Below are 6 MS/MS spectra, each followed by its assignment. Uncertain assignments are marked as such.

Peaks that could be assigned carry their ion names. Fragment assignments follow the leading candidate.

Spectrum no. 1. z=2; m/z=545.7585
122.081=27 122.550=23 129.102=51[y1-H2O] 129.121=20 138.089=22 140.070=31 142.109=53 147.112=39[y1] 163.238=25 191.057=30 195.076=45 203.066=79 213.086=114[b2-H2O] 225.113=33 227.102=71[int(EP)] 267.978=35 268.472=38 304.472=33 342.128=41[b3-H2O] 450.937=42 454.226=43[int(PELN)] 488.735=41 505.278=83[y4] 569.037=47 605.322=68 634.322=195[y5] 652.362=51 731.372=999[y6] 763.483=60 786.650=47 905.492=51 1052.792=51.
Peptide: ETEPELNMK [0.99]
Chemical formula: C45H75N11O18S
Matched intensity: 63%
Bonds covered: 4 of 8

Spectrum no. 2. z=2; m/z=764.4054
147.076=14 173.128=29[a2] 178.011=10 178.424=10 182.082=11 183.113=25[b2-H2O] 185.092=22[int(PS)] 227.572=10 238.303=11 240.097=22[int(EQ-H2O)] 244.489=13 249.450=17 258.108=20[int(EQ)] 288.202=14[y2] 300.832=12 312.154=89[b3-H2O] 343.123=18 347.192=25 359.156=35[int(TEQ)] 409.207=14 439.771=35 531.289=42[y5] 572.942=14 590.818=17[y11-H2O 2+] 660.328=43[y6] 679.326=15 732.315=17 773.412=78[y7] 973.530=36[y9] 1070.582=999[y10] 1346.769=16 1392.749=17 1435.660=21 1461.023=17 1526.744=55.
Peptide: VTEQPSLLEGGELR [0.90]
Chemical formula: C65H110N18O24
Matched intensity: 80%
Bonds covered: 6 of 13

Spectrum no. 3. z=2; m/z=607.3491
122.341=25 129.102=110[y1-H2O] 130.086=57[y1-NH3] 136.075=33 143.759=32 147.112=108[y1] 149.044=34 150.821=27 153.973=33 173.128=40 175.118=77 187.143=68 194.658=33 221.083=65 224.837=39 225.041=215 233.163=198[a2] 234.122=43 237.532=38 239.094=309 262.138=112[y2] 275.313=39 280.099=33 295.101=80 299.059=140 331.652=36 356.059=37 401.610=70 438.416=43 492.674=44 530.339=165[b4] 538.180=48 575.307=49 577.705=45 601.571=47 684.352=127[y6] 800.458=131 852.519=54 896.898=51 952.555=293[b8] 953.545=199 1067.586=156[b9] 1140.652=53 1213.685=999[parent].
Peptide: FILRPPLDDK [0.90]
Chemical formula: C57H92N14O15
Matched intensity: 50%
Bonds covered: 3 of 9

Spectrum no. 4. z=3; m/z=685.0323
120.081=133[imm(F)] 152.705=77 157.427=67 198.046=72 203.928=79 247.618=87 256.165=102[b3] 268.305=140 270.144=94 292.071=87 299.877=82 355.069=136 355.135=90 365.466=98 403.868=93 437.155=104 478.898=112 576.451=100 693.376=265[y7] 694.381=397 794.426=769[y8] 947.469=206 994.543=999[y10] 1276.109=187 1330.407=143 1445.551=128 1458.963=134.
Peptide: ALATEAGANFISITGSTLTSK [0.60]

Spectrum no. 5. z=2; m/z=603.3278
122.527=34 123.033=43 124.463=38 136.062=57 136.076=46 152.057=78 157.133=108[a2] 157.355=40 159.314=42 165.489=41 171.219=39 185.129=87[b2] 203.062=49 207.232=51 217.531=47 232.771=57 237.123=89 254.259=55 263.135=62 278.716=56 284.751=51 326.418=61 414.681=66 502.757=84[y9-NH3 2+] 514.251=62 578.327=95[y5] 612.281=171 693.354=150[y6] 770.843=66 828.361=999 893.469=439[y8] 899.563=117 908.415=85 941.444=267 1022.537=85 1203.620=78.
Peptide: ALQSIDTSSKR [0.90]
Chemical formula: C49H88N16O19
Matched intensity: 24%
Bonds covered: 4 of 10

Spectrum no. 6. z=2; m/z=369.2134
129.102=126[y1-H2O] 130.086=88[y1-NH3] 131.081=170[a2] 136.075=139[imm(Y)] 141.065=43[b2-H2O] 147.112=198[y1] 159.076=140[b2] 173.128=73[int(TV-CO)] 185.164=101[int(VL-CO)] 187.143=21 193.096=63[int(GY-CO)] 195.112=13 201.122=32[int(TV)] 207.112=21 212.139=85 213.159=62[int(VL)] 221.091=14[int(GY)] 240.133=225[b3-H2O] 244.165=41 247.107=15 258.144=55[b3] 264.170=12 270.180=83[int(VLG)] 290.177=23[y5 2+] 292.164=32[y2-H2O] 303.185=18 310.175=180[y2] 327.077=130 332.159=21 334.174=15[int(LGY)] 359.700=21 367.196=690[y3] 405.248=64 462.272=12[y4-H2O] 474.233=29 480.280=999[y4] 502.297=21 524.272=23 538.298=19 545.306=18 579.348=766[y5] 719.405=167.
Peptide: GTVLGYK [0.95]
Chemical formula: C34H56N8O10
Matched intensity: 85%
Bonds covered: 5 of 6

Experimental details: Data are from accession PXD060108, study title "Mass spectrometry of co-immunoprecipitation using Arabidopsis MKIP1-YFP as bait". Sample: Arabidopsis thaliana. Proteolytic enzyme: trypsin. MS used: Q Exactive. Processing: isotope clusters collapsed and converted to charge 1; other peaks left as measured.